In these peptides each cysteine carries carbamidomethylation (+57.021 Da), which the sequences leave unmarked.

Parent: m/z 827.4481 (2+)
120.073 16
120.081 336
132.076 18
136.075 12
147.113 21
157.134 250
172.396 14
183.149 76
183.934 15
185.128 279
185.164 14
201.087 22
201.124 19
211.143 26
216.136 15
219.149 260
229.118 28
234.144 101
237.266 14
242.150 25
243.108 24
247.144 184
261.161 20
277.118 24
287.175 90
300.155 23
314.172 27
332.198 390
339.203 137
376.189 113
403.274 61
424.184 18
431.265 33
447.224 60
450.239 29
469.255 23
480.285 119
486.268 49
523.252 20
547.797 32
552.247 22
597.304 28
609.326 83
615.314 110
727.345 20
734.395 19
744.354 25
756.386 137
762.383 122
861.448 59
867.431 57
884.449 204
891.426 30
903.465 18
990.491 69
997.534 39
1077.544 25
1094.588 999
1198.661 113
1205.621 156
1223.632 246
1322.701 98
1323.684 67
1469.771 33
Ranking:
#1 AIFVEPLQFEFVSK [near certain]
Modifications: none | Monoisotopic mass: 1652.8814 Da | Mass error: +0.2 ppm | Cleavages seen: 11 of 13 | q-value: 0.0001 | Source protein: Uroporphyrinogen-III synthase (LOC113505329, A0A7E5WSH6) | Organism: Trichoplusia ni
Ion assignments:
120.073 16 unknown
120.081 336 imm. F
132.076 18 unknown
136.075 12 unknown
147.113 21 y1
157.134 250 a2
172.396 14 unknown
183.149 76 int(PL-28)
183.934 15 unknown
185.128 279 b2
185.164 14 unknown
201.087 22 unknown
201.124 19 int(VE-28)
211.143 26 int(PL)
216.136 15 y2-18
219.149 260 int(FV-28)
229.118 28 int(VE)
234.144 101 y2
237.266 14 unknown
242.150 25 int(LQ)
243.108 24 unknown
247.144 184 int(FV)
261.161 20 int(IF)
277.118 24 int(FE)
287.175 90 unknown
300.155 23 unknown
314.172 27 unknown
332.198 390 b3
339.203 137 int(PLQ)
376.189 113 int(FVE)
403.274 61 unknown
424.184 18 int(FEF)
431.265 33 b4
447.224 60 unknown
450.239 29 unknown
469.255 23 unknown
480.285 119 y4
486.268 49 int(PLQF)
523.252 20 int(FEFV)
547.797 32 y9(2+)
552.247 22 int(QFEF)
597.304 28 unknown
609.326 83 y5
615.314 110 int(PLQFE)
727.345 20 unknown
734.395 19 unknown
744.354 25 unknown
756.386 137 y6
762.383 122 int(PLQFEF)
861.448 59 unknown
867.431 57 y7-17
884.449 204 y7
891.426 30 unknown
903.465 18 unknown
990.491 69 unknown
997.534 39 y8
1077.544 25 unknown
1094.588 999 y9
1198.661 113 unknown
1205.621 156 y10-18
1223.632 246 y10
1322.701 98 y11
1323.684 67 unknown
1469.771 33 y12

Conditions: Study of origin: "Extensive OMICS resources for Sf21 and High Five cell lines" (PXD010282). The study covers Spodoptera frugiperda and Trichoplusia ni. The sample: strain: High Five; material: cells; extract: tryptic peptides, high pH reversed-phase prefractionated; method: MaxQuant Andromeda peak list, HCD FTMS. Cleaved with trypsin. Where isotope peaks gave a fragment's charge, it was converted to its singly charged m/z.